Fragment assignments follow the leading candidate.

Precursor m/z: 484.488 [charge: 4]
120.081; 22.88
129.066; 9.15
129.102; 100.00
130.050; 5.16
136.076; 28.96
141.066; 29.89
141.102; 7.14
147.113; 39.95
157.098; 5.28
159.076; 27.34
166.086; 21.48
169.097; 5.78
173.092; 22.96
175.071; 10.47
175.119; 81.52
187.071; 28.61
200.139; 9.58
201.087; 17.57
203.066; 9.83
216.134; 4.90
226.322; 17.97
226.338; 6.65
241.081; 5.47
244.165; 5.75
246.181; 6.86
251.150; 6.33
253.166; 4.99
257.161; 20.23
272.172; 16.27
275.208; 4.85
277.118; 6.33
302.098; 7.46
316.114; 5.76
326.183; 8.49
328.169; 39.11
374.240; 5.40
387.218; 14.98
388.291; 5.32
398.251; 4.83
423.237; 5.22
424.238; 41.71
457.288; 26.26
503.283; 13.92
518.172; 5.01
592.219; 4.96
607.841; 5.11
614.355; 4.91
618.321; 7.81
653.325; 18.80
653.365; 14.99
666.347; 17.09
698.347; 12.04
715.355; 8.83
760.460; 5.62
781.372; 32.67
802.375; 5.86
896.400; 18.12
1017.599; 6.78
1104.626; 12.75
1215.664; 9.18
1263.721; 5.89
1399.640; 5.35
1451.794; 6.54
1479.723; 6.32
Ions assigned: 147.113 -> y1 | 275.208 -> y2 | 388.291 -> y3 | 760.460 -> y6 | 1017.599 -> y9 | 1104.626 -> y10 | 201.087 -> b2 | 316.114 -> b3 | 518.172 -> b5 | 129.102 -> y1-H2O | 614.355 -> y5-H2O | 1215.664 -> y11-NH3 | 607.841 -> y11-H2O++ | 173.092 -> a2
Shortlist:
- AEN[Deamidated]SDGQQSSAVKEDLKK (0.90)
Modified residues: deamidation on N3
Theoretical neutral mass: 1933.9229 Da
Explained intensity: 25%
Cleavages seen: 9 of 17
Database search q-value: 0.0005
Stretches of unproven order: A1-E2, S4-D5, G6-Q8, S10-V12, K13-D15

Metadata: Origin (species): Rattus norvegicus. The sample: strain: Brown Norway; material: visual cortex. The sample was digested using trypsin. The instrument in this experiment was Orbitrap Exploris 480.